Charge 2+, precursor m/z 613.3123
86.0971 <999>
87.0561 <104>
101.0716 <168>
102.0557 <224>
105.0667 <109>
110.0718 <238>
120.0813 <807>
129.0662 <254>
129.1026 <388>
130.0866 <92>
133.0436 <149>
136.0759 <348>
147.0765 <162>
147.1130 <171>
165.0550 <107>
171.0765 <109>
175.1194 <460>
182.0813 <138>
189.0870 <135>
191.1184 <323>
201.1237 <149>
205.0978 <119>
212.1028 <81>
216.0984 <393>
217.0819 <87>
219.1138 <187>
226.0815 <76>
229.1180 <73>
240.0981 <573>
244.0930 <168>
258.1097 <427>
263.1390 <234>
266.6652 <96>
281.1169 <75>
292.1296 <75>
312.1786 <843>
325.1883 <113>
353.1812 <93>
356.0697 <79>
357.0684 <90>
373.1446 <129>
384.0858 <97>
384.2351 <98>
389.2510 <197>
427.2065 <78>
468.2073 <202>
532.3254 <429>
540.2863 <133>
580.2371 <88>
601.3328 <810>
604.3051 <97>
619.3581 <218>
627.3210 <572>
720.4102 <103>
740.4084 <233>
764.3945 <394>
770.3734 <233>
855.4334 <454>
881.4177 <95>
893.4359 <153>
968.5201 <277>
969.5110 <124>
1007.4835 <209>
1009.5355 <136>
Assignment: EQIN[+0.9840]ISLDHR
Probability correct: 0.99
Mods: deamidation on N4
Formula: C51H84N16O19
Share of listed intensity explained: 40%
Bonds covered: 8 of 9
Neutral mass: 1224.610 Da
Order not shown by the fragments: E1-Q2
Peak labels: 86.0971 (Imm-L/I); 101.0716 (Imm-Q); 102.0557 (a1); 110.0718 (Imm-H); 175.1194 (y1); 240.0981 (b2-H2O); 258.1097 (b2); 312.1786 (y2); 353.1812 (b3-H2O); 427.2065 (y3); 468.2073 (b4-H2O); 540.2863 (y4); 604.3051 (precursor-H2O++); 627.3210 (y5); 740.4084 (y6); 855.4334 (y7); 968.5201 (y8)

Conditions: The sample originates from Cricetulus griseus. Experimental condition: strain: CHO cells; material: cells; extract: cell surface capture N-glycopeptides (biotin hydrazide, streptavidin, PNGaseF release). The proteins underwent trypsin digestion. Instrument for these spectra: Q Exactive HF-X.